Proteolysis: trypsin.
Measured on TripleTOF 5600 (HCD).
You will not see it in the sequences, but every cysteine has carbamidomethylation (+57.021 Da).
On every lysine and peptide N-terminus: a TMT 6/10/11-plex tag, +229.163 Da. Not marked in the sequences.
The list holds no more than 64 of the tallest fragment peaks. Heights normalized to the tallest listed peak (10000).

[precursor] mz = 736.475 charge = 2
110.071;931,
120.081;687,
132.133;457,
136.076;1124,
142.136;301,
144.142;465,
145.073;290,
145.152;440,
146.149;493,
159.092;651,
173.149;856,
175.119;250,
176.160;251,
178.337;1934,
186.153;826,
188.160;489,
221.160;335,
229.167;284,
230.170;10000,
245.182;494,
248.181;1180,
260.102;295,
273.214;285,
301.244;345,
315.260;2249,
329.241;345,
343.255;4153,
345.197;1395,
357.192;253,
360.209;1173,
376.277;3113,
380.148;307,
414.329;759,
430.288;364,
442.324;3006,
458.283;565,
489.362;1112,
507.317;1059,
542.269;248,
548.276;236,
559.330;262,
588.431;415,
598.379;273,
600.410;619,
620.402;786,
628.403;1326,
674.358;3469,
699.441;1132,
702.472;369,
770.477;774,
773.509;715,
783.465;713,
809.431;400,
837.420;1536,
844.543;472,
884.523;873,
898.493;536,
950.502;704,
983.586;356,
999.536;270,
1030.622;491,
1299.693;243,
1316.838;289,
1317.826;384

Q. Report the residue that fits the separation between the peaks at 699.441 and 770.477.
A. Between the peaks lies a gap of 71.036, matching alanine (A), for which the residue mass is 71.037.

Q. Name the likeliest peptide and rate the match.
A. LVWAANVLK
Probability correct: 99%

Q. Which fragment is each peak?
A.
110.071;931 [unknown],
120.081;687 [unknown],
132.133;457 [unknown],
136.076;1124 [unknown],
142.136;301 [unknown],
144.142;465 [unknown],
145.073;290 [unknown],
145.152;440 [unknown],
146.149;493 [unknown],
159.092;651 [imm(W)],
173.149;856 [unknown],
175.119;250 [unknown],
176.160;251 [unknown],
178.337;1934 [unknown],
186.153;826 [unknown],
188.160;489 [unknown],
221.160;335 [unknown],
229.167;284 [unknown],
230.170;10000 [intact tag],
245.182;494 [unknown],
248.181;1180 [unknown],
260.102;295 [unknown],
273.214;285 [unknown],
301.244;345 [unknown],
315.260;2249 [a1],
329.241;345 [unknown],
343.255;4153 [b1],
345.197;1395 [unknown],
357.192;253 [int. VWA],
360.209;1173 [unknown],
376.277;3113 [y1],
380.148;307 [unknown],
414.329;759 [a2],
430.288;364 [unknown],
442.324;3006 [b2],
458.283;565 [unknown],
489.362;1112 [y2],
507.317;1059 [unknown],
542.269;248 [unknown],
548.276;236 [unknown],
559.330;262 [unknown],
588.431;415 [y3],
598.379;273 [unknown],
600.410;619 [a3],
620.402;786 [unknown],
628.403;1326 [b3],
674.358;3469 [unknown],
699.441;1132 [b4],
702.472;369 [y4],
770.477;774 [b5],
773.509;715 [y5],
783.465;713 [unknown],
809.431;400 [unknown],
837.420;1536 [unknown],
844.543;472 [y6],
884.523;873 [b6],
898.493;536 [unknown],
950.502;704 [unknown],
983.586;356 [b7],
999.536;270 [unknown],
1030.622;491 [y7],
1299.693;243 [unknown],
1316.838;289 [unknown],
1317.826;384 [unknown]